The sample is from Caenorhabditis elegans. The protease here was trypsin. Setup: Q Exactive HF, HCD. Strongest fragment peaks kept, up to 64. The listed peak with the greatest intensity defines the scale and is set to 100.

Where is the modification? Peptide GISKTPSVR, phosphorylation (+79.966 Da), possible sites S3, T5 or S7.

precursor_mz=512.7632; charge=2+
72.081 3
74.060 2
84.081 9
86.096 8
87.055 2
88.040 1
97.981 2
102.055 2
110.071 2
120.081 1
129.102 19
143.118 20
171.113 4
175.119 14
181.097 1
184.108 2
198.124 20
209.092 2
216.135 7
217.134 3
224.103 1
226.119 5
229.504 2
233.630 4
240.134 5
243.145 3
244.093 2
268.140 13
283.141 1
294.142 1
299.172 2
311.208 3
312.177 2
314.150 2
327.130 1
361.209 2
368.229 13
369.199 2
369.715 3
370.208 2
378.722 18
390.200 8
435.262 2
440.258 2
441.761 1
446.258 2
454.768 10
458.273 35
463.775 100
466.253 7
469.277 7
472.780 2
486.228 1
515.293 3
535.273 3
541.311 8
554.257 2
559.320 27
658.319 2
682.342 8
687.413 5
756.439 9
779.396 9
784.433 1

Looking at y5 at 559.320 and y6 at 687.413, the match is with S3, not with T5. Looking at y4 at 458.273, y5 at 559.320 and y6 at 687.413, the match is with S3, not with S7. Site assignment: S3 (GIS(+79.97)KTPSVR).

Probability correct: 99%
Explained peaks: imm. V = 72.081, imm. T = 74.060, imm. K-NH3 = 84.081, imm. L/I = 86.096, a2 = 143.118, b2 = 171.113, y1 = 175.119, b3-H3PO4 = 240.134, b4-H3PO4 = 368.229, y7-H3PO4(2+) = 378.722, y8-H3PO4(2+) = 435.262, y4-H2O = 440.258, y4 = 458.273, precursor-H3PO4(2+) = 463.775, b5-H3PO4 = 469.277, y5-H2O = 541.311, y5 = 559.320, y6 = 687.413, y7-H3PO4 = 756.439